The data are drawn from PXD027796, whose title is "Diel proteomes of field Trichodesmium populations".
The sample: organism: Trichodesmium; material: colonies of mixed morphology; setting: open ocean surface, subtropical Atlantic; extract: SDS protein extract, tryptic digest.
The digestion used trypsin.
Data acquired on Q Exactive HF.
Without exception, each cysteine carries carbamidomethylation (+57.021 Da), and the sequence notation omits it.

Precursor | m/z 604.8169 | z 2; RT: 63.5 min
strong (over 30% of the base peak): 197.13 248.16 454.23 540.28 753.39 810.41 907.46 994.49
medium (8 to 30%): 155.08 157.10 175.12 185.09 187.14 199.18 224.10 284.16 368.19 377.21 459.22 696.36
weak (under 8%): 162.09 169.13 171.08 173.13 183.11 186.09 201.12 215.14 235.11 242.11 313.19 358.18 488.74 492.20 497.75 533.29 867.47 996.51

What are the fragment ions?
{"y8": 810.41, "y9^2+": 454.23, "y9": 907.46, "b2-H2O": 197.13, "y7": 753.39, "y10": 994.49, "y4": 540.28, "a2": 187.14, "y1": 175.12, "SP internal": 185.09, "GV internal": 157.10, "y6": 696.36, "b3-H2O": 284.16, "PG internal": 155.08, "y7-H2O^2+": 368.19, "y3": 377.21, "SPG-H2O internal": 224.10, "y10^2+": 497.75, "b2": 215.14, "y10-H2O^2+": 488.74, "SPG internal": 242.11}

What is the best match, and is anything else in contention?
LTSPGGGVYTTR
Estimated confidence: confident, 99%

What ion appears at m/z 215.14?
The ion b2 accounts for m/z 215.14: the first 2 residues (LT), charge 1+.

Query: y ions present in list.
y1, y3, y4, y6, y7, y8, y9 and y10.